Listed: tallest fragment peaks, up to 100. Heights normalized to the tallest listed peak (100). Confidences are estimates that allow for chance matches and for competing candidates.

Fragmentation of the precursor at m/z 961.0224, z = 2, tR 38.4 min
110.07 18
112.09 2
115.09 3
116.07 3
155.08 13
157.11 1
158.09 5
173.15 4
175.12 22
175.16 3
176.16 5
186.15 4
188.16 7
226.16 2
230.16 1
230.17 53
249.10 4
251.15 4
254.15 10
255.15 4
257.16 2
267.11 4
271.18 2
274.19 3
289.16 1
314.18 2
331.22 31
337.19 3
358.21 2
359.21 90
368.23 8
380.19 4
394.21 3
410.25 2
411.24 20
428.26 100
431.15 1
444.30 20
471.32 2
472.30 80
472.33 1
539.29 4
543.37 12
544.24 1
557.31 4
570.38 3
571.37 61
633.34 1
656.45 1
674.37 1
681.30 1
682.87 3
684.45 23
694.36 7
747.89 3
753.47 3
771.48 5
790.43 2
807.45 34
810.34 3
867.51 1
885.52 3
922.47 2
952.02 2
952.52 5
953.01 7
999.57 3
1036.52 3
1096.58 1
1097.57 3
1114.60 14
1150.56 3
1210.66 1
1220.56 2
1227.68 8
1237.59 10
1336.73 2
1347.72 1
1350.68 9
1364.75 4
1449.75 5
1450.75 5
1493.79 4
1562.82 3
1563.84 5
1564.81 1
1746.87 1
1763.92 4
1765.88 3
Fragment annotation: 175.12: y1, 274.19: y2, 428.26: y4, 557.31: y5, 694.36: y6, 807.45: y7, 922.47: y8, 1036.52: y9, 1150.56: y10, 1237.59: y11, 1350.68: y12, 1449.75: y13, 1562.82: y14, 359.21: b1, 472.30: b2, 571.37: b3, 684.45: b4, 771.48: b5, 885.52: b6, 999.57: b7, 1114.60: b8, 1227.68: b9, 1364.75: b10, 682.87: b10 2+, 1493.79: b11, 157.11: y1-H2O, 158.09: y1-NH3, 257.16: y2-NH3, 314.18: y3-NH3, 410.25: y4-H2O, 411.24: y4-NH3, 539.29: y5-H2O, 790.43: y7-NH3, 1220.56: y11-NH3, 753.47: b5-H2O, 867.51: b6-H2O, 1096.58: b8-H2O, 1097.57: b8-NH3, 1210.66: b9-NH3, 1347.72: b10-NH3, 674.37: b10-NH3 2+, 331.22: a1, 444.30: a2, 543.37: a3, 656.45: a4, 952.02: prec-H2O 2+, 952.52: prec-NH3 2+, 155.08: int(PG), 249.10: int(HE-H2O), 251.15: int(LH), 254.15: int(PGV), 267.11: int(HE), 380.19: int(LHE), 431.15: int(SNND), 110.07: imm(H), 112.09: imm(R-NH3), 230.17: whole tag, 953.01: prec-NH3 2+ isotope, 1450.75: y13 isotope, 1563.84: y14 isotope
Shortlist:
1. (tmt)-ELVLSNNDLHEPGVR, probability 99%
Modified residues: a TMT 6/10/11-plex tag on the N-terminus
Mass error: +1.8 ppm
Intensity explained: 90%
Cleavages seen: 13 of 14
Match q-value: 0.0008
Organism: Mus musculus
Observed mass: 1920.030 Da
Order not shown by the fragments: P12-G13

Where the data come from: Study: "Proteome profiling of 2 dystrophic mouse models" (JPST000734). Organism(s): Mus musculus. Proteins were digested with trypsin. Instrument: Q Exactive, HCD.